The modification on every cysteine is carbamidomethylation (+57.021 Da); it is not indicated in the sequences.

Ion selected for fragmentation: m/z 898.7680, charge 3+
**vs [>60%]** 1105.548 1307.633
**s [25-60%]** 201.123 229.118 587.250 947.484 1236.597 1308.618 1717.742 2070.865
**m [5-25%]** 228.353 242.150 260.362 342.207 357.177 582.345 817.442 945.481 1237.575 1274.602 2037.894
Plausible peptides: {"LDIQFDNVEEAIAMSAMYAANHLK": "90%"}
Theoretical neutral mass: 2693.2829 Da
Intensity explained: 66%
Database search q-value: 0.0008
Measured neutral mass: 2693.282 Da
Residues whose order the peaks leave open: L1-D2, Q4-V8, E9-A11, S15-A16, M17-A19, A20-K24
Ion assignments:
| m/z | ion |
|---|---|
| 201.123 | a2 |
| 229.118 | b2 |
| 242.150 | int(IQ) |
| 342.207 | b3 |
| 357.177 | int(DIQ) |
| 582.345 | y5 |
| 945.481 | b8 |
| 947.484 | y8 |
| 1105.548 | y10 |
| 1236.597 | y11 |
| 1274.602 | b11 |
| 1307.633 | y12 |

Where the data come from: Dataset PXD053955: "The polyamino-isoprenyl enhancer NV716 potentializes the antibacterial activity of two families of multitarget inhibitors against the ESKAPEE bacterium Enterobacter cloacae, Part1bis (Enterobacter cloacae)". The specimen is from Enterobacter cloacae. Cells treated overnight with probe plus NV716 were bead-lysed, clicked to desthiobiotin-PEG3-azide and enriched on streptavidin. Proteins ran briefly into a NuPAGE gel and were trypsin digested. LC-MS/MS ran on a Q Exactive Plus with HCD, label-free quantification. The sample: strain: ATCC 23355; material: cell lysate; extract: streptavidin enrichment of click-labelled proteins. Digestion of the proteins employed trypsin. Instrument = Q Exactive Plus. The peak lists were processed by MaxQuant, which moves fragments of known charge to their 1+ m/z.